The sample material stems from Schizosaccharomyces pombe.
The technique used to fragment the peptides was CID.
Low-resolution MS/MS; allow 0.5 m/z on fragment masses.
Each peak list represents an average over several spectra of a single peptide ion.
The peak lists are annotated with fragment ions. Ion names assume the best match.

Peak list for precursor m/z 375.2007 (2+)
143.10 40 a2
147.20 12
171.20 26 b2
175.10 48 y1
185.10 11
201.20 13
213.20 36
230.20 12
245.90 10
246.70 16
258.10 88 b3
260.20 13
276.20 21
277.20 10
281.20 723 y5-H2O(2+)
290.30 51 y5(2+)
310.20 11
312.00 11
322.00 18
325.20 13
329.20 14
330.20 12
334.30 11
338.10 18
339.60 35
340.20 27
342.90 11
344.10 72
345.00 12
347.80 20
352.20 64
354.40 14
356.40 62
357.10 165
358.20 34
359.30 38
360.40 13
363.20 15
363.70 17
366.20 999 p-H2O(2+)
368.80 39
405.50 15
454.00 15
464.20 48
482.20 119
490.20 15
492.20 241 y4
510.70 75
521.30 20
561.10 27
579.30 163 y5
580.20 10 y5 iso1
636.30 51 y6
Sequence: IGSPGYR (95%)
PTMs: none | Molecular formula: C33H52N10O10 | Backbone bonds with an ion: 4 of 6 | Residues whose order the peaks leave open: P4-Y6